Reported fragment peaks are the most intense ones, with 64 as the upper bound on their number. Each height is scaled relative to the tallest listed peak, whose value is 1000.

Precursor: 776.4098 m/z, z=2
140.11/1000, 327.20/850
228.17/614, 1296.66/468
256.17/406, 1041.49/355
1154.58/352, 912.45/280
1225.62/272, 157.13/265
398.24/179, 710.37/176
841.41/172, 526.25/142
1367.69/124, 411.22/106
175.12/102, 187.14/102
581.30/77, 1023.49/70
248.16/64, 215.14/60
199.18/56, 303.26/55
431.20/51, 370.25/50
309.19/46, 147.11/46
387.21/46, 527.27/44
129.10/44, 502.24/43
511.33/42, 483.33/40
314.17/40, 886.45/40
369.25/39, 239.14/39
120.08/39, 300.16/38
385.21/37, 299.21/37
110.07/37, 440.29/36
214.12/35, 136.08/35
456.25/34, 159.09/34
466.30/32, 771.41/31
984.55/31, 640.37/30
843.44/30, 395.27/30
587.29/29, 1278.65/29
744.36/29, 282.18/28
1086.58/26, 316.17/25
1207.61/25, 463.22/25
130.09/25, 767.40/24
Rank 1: K[+56.0262]AAALEAMK[+56.0262]DYTK (0.90)
Chemical formula: C69H114N16O22S; Precursor error: +2.3 ppm; Share of listed intensity explained: 73%; Species: Homo sapiens; Measured neutral mass: 1550.805 Da; Stretches of unproven order: none
Fragment matches: b3 at 327.20; a2 at 228.17; y11 at 1296.66; b2 at 256.17; y8 at 1041.49; y9 at 1154.58; y7 at 912.45; y10 at 1225.62; a1 at 157.13; b4 at 398.24; y5 at 710.37; y6 at 841.41; y4 at 526.25; y12 at 1367.69; y3 at 411.22; y8-H2O at 1023.49; y2 at 248.16; int(MK[+56.0262]D) at 431.20; b3-H2O at 309.19; y1 at 147.11; int(AMK[+56.0262]) at 387.21; y1-H2O at 129.10; int(AMK[+56.0262]D) at 502.24; b5 at 511.33; a5 at 483.33; int(ALE) at 314.17; b2-NH3 at 239.14; int(K[+56.0262]D) at 300.16; int(AALE) at 385.21; a3 at 299.21; int(AAA) at 214.12; imm(Y) at 136.08; b6 at 640.37; y11-H2O at 1278.65; int(MK[+56.0262]) at 316.17; y10-H2O at 1207.61; int(K[+56.0262]DY) at 463.22; y1-NH3 at 130.09; precursor-H2O 2+ at 767.40

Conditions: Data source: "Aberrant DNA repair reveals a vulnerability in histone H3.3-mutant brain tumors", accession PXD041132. Organism of origin: Homo sapiens. Sample conditions: strain: U2OS; material: cells (histone gel bands from total extract). The protease used was trypsin. Acquisition details: instrument Q Exactive HF, fragmentation HCD.